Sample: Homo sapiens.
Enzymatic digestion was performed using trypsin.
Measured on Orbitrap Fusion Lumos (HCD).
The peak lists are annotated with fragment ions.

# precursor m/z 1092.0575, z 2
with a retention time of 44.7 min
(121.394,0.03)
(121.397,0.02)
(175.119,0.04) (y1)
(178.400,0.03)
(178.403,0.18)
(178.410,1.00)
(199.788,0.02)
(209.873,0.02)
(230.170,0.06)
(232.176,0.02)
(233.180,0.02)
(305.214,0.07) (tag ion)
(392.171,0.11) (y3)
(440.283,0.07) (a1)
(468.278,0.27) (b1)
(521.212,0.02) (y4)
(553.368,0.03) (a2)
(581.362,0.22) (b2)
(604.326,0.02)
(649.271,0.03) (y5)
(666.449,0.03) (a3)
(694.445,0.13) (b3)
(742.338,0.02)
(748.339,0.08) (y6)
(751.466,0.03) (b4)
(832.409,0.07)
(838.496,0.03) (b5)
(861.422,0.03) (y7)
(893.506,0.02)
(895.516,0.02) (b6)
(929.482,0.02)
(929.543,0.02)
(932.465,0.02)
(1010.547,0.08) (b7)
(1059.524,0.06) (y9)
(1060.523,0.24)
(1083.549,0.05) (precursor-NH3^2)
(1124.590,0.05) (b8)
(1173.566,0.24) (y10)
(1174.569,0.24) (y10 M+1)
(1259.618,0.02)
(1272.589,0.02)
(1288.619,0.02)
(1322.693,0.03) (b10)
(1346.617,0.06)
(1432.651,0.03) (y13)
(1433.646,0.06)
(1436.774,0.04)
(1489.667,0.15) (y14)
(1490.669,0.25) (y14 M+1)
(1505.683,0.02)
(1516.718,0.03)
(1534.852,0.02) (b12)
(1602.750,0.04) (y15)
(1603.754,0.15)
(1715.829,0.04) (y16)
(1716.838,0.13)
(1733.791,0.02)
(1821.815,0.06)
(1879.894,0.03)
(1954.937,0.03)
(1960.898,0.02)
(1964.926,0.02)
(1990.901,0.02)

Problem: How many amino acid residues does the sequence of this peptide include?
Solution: Peptide length = 17 residues.

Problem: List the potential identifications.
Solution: [TMTpro]-YLIGSGDNPTIVQEGC[Carbamidomethyl]R, 99%

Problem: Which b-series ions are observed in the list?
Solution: b1, b2, b3, b4, b5, b6, b7, b8, b10 and b12.